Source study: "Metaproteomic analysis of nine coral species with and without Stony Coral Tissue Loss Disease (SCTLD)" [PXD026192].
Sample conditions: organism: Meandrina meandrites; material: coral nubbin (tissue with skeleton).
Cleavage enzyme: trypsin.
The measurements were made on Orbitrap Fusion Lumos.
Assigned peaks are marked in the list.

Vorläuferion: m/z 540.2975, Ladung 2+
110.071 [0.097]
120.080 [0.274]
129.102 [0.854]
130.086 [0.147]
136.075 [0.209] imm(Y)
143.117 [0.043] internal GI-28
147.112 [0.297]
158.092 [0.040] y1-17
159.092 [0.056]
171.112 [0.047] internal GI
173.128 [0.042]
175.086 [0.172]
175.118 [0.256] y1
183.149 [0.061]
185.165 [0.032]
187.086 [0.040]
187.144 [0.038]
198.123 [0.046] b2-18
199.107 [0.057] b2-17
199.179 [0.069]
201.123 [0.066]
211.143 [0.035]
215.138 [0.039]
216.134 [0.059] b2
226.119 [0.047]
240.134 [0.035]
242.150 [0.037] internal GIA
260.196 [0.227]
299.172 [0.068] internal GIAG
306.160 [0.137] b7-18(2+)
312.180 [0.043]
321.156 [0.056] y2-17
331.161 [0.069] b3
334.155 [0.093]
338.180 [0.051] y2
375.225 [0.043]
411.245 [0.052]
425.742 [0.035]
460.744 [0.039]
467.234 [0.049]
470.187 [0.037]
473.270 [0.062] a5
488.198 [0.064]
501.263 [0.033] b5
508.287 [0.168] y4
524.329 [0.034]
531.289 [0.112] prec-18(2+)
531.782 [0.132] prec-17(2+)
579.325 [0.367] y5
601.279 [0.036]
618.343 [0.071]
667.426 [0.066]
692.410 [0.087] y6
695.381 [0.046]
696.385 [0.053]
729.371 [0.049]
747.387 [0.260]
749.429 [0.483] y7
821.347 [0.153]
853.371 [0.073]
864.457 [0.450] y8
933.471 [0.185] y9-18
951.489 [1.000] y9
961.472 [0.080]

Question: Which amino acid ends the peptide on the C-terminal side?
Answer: It is arginine (R).

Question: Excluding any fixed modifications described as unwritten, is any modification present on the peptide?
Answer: Negative.

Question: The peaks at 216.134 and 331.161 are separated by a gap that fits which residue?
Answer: gap=115.027; residue=aspartate (D); residue mass=115.027

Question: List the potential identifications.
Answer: KSDGIAGLYR (almost certain, 99%)

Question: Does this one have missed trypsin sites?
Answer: The chain stayed uncut after K1, which makes 1.

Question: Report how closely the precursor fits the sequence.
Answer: Theoretical m/z 540.2958; mass error +3.1 ppm.

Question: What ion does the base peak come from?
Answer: That peak, m/z 951.489, is y9: the last 9 residues (SDGIAGLYR), charge 1+.